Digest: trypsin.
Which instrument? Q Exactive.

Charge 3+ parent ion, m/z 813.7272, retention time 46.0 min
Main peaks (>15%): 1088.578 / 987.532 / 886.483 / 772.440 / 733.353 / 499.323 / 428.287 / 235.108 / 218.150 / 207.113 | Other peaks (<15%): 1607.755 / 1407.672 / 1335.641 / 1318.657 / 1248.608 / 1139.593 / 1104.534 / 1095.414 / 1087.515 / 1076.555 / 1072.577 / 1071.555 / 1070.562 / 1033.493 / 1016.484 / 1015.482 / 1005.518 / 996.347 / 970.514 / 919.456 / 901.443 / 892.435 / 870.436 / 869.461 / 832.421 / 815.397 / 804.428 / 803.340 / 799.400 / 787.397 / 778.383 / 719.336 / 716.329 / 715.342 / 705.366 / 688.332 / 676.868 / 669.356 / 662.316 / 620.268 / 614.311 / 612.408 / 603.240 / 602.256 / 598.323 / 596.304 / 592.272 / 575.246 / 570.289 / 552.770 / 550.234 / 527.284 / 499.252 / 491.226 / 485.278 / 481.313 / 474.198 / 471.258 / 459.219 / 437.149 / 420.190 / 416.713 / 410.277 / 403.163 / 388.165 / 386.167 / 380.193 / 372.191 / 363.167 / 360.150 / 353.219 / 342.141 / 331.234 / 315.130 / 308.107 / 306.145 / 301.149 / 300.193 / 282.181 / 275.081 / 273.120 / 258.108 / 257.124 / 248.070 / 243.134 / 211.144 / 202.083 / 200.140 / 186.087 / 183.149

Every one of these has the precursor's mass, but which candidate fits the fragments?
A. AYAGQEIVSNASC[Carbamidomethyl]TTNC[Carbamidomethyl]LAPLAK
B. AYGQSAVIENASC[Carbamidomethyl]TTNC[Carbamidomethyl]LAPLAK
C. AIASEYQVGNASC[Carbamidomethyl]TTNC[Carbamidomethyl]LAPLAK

It is A, AYAGQEIVSNASC[Carbamidomethyl]TTNC[Carbamidomethyl]LAPLAK. Count of matched b and y ions: 22 for A, 16 for B and 14 for C.

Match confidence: 99%
Fragment matches: 183.149 int PL-CO, 186.087 int GQ, 200.140 y2-H2O, 202.083 int SN, 207.113 a2, 211.144 int PL, 218.150 y2, 235.108 b2, 243.134 int EI, 248.070 int SC[Carbamidomethyl], 257.124 int AGQ, 258.108 int QE, 273.120 int SNA, 275.081 int NC[Carbamidomethyl], 282.181 int LAP, 300.193 int IVS, 301.149 int VSN, 306.145 b3, 315.130 int GQE, 331.234 y3, 353.219 int APLA, 360.150 int SNAS, 363.167 b4, 372.191 int VSNA, 386.167 int AGQE, 388.165 int NC[Carbamidomethyl]L, 410.277 y4-H2O, 420.190 int YAGQ, 428.287 y4, 474.198 b5-NH3, 491.226 b5, 499.323 y5, 592.272 a6, 602.256 b6-H2O, 603.240 b6-NH3, 612.408 y6, 620.268 b6, 705.366 a7, 715.342 b7-H2O, 716.329 b7-NH3, 733.353 b7, 772.440 y7, 804.428 a8, 815.397 b8-NH3, 832.421 b8, 869.461 y8-NH3, 886.483 y8, 901.443 b9-H2O, 919.456 b9, 987.532 y9, 1015.482 b10-H2O, 1016.484 b10-H2O 13C, 1033.493 b10, 1070.562 y10-H2O, 1071.555 y10-NH3, 1087.515 b11-NH3, 1088.578 y10, 1104.534 b11, 1248.608 y11, 1335.641 y12, 1607.755 y15